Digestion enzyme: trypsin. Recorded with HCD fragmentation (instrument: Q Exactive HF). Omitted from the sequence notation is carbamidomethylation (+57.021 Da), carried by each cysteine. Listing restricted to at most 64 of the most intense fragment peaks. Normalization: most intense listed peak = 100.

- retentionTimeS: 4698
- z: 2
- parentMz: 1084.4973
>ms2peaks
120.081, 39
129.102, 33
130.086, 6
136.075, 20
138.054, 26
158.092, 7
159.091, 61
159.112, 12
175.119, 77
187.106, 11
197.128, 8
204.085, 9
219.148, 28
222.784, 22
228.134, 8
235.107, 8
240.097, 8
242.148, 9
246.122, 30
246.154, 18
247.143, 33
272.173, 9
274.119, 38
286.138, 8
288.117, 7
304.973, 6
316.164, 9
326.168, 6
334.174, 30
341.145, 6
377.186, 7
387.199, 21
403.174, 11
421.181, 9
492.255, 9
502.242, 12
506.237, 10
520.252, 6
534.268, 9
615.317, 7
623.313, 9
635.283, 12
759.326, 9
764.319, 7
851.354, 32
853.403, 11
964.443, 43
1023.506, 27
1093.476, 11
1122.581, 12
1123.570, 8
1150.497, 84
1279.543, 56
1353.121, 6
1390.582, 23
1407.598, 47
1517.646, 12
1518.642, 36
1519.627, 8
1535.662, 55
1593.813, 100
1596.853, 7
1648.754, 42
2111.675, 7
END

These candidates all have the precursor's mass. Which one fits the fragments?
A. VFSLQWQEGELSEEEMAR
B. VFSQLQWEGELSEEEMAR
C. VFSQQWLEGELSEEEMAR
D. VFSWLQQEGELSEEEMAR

Answer: D

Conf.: high
Ion assignments: 120.081 (immonium F), 158.092 (y1-NH3), 159.091 (immonium W), 175.119 (y1), 219.148 (a2), 235.107 (internal-FS), 242.148 (internal-LQ), 246.122 (internal-SW-CO), 246.154 (y2), 247.143 (b2), 274.119 (internal-SW), 316.164 (b3-H2O), 334.174 (b3), 387.199 (internal-SWL), 403.174 (internal-FSW-H2O), 421.181 (internal-FSW), 492.255 (a4), 502.242 (b4-H2O), 506.237 (y4), 520.252 (b4), 534.268 (internal-FSWL), 615.317 (b5-H2O), 635.283 (y5), 759.326 (y13-H2O^2+), 764.319 (y6), 851.354 (y7), 964.443 (y8), 1093.476 (y9), 1150.497 (y10), 1279.543 (y11), 1390.582 (y12-NH3), 1407.598 (y12), 1517.646 (y13-H2O), 1518.642 (y13-NH3), 1535.662 (y13), 1648.754 (y14)